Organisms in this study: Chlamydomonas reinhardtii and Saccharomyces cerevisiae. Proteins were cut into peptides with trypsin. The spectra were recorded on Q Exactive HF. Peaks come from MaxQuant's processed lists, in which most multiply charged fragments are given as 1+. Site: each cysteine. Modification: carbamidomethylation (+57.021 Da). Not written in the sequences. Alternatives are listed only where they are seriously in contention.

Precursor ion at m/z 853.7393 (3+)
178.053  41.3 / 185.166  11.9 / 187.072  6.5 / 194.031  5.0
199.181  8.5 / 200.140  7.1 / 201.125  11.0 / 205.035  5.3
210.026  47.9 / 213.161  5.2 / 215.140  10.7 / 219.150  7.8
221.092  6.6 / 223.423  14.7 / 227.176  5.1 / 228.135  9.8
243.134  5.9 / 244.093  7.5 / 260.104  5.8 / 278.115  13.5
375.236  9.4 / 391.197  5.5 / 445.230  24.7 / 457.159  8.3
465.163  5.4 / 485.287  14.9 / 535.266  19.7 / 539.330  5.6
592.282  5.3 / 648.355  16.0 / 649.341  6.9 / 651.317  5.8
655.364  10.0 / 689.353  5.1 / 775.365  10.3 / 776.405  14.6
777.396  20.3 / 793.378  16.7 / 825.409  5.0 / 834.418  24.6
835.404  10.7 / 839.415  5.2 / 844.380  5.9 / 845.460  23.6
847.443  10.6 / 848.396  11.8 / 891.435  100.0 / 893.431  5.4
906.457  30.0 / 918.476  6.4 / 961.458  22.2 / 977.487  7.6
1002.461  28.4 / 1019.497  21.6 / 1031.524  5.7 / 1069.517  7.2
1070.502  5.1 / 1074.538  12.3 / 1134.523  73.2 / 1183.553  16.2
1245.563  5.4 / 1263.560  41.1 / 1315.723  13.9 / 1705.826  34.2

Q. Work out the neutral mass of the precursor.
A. 2558.196 Da, calculated as (m/z − 1.00728) × 3.

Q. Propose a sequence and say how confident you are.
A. YGEDSKLIYNLEDQGGELCSLR (confident)

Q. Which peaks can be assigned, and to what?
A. GE internal (187.072), LI-CO internal (199.181), NL-CO internal (200.140), SL internal (201.125), LE-CO internal (215.140), b2 (221.092), LI internal (227.176), NL internal (228.135), LE internal (243.134), DQ internal (244.093), YN internal (278.115), y3 (375.236), IYN internal (391.197), b4 (465.163), y4 (535.266), b10(2+) (592.282), y5 (648.355), b7-H2O (775.365), y6 (777.396), b7 (793.378), y7 (834.418), y8 (891.435), b8 (906.457), y9-NH3 (1002.461), y9 (1019.497), b9 (1069.517), y10 (1134.523), b10 (1183.553), y11-H2O (1245.563), y11 (1263.560)